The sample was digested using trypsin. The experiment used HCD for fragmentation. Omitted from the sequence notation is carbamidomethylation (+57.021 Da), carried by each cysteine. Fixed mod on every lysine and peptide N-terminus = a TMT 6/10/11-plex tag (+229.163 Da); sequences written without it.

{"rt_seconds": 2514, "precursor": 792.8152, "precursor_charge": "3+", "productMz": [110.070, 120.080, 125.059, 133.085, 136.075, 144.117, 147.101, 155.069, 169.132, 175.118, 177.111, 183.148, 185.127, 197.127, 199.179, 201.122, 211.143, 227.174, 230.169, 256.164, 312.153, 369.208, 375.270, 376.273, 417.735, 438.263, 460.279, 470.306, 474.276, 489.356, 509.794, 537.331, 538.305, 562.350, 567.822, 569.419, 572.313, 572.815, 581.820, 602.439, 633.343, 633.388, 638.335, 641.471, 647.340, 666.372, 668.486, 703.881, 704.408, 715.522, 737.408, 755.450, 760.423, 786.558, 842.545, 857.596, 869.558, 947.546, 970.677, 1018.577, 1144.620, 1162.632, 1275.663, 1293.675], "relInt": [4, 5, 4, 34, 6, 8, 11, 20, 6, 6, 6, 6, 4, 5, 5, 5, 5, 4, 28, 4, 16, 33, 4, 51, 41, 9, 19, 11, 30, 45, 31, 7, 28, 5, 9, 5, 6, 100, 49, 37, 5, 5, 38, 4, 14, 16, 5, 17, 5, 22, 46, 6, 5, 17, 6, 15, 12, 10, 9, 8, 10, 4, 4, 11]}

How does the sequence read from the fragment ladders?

The 3+ precursor at m/z 792.8152 corresponds to a neutral mass of 2375.424 Da.

With water plus a proton (19.018) as the starting point, the y ladder from the C-terminus reads:
y1 376.273: +357.255 = K(+229.16)
y2 489.356: +113.083 = L/I
y3 602.439: +113.083 = L/I
y4 715.522: +113.083 = L/I
y5 786.558: +71.036 = A
y6 857.596: +71.038 = A
y7 970.677: +113.081 = L/I
End of the y ladder to MH+: 1405.75 = an unread stretch

b series, N-terminal end first, starting from the mass of a proton (1.007):
b2 438.263: +437.256 = maybe A + H, after taking off the terminal +229.16; order not shown
b3 537.331: +99.068 = V
b4 666.372: +129.041 = E
b5 737.408: +71.036 = A
b7 947.546: +210.138 = maybe L/I + P; order not shown
b8 1018.577: +71.031 = A
b10 1162.632: +144.055 = maybe G + S; order not shown
b11 1293.675: +131.043 = M

Joining the ladders at b 1293.675 and y 970.677: 113.09 = L/I

From these steps alone: <437.256>VEA<210.138>A<144.055>MLLAALLLK. Read L as L or I.

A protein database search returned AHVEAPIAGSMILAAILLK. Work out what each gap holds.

437.256 Da is [+229.1629]-AH, whose residues add up to 437.259.
210.138 Da is PI, whose residues add up to 210.137.
144.055 Da is GS, whose residues add up to 144.053.
Total: 2375.438 Da calculated, 2375.424 Da from the precursor.

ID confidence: 99%
Peak annotations: 376.273 (y1+) | 489.356 (y2+) | 602.439 (y3+) | 715.522 (y4+) | 786.558 (y5+) | 857.596 (y6+) | 970.677 (y7+) | 438.263 (b2+) | 537.331 (b3+) | 666.372 (b4+) | 737.408 (b5+) | 369.208 (b5++) | 417.735 (b6++) | 947.546 (b7+) | 474.276 (b7++) | 1018.577 (b8+) | 509.794 (b8++) | 538.305 (b9++) | 1162.632 (b10+) | 581.820 (b10++) | 1293.675 (b11+) | 647.340 (b11++) | 703.881 (b12++) | 760.423 (b13++) | 1144.620 (b10-H2O+) | 572.815 (b10-H2O++) | 1275.663 (b11-H2O+) | 638.335 (b11-H2O++) | 183.148 (internal PI-CO) | 185.127 (internal IA) | 199.179 (internal IL-CO) | 211.143 (internal PI) | 227.174 (internal IL) | 256.164 (internal LAA) | 110.070 (H immonium) | 230.169 (whole tag)